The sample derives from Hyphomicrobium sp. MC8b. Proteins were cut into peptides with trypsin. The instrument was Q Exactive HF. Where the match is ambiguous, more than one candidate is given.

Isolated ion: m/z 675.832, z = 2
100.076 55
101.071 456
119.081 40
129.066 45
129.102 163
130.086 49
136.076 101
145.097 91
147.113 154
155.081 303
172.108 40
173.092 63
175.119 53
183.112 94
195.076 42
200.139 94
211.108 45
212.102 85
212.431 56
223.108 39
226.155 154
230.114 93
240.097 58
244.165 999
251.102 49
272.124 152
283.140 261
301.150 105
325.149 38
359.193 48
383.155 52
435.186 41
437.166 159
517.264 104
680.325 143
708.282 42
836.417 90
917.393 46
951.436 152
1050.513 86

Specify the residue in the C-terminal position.
K, lysine.

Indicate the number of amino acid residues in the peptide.
Peptide length = 13 residues.

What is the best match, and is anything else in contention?
#1 ATQVDGVYSADPK, 99%

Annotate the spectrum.
244.17 = y2; 101.07 = imm(Q); 155.08 = b2-H2O; 283.14 = b3-H2O; 129.10 = y1-H2O; 437.17 = internal YSAD; 226.16 = y2-H2O; 147.11 = y1; 272.12 = internal VDG; 951.44 = y9; 680.33 = y6; 301.15 = b3; 517.26 = y5; 136.08 = imm(Y); 230.11 = internal TQ; 145.10 = a2; 836.42 = y8; 1050.51 = y10; 212.10 = internal TQ-H2O; 173.09 = b2; 251.10 = internal YS; 130.09 = y1-NH3; 359.19 = y3; 435.19 = internal DGVY; 223.11 = internal YS-CO

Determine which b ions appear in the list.
b2 and b3.

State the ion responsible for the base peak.
The signal at m/z 244.165 is annotated y2: the last 2 residues (PK), charge 1+.